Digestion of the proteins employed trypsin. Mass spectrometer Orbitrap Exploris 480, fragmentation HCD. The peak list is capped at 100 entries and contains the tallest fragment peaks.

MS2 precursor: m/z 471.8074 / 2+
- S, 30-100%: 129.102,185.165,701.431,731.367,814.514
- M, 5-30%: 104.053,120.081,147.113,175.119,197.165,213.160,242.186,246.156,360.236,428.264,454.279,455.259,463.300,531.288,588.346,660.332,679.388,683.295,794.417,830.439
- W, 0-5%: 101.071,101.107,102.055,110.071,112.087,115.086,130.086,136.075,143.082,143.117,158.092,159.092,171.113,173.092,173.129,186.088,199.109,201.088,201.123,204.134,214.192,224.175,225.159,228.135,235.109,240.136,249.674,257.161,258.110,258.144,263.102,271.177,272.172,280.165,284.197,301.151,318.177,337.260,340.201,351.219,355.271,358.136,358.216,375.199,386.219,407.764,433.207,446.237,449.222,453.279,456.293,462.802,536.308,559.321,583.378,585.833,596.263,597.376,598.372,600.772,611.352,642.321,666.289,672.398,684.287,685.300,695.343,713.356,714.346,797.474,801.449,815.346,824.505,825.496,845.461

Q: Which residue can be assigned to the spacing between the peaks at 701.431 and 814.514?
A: A difference of 113.083 is observed; it matches leucine or isoleucine (L/I), residue mass 113.084.

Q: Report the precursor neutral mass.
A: Take the m/z, subtract 1.00728, multiply what remains by 2, and you get 941.600 Da.

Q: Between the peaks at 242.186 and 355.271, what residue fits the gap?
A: Gap: 113.085 | Match: leucine or isoleucine (L/I) | Residue mass: 113.084

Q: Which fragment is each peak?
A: {"101.107": "a1", "112.087": "imm(R-NH3)", "158.092": "y1-NH3", "175.119": "y1", "214.192": "a2", "224.175": "b2-H2O", "225.159": "b2-NH3", "242.186": "b2", "337.260": "b3-H2O", "351.219": "y6++", "355.271": "b3", "360.236": "y3", "407.764": "y7++", "456.293": "y4-NH3", "462.802": "parent-H2O++", "463.300": "parent-NH3++", "583.378": "b5", "588.346": "y5", "701.431": "y6", "814.514": "y7"}

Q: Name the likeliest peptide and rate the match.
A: KLLDIGKR, probable, 95% or KLLDLGKR, unlikely, 5%
Leucine and isoleucine cannot be told apart here.
Apparently also in the isolation window: LVAEGVEAR/2 at m/z 472.26, with b2 213.160, y2 246.156, b3 284.197, y3 375.199, y5 531.288, y6 660.332, y7 731.367, y8 830.439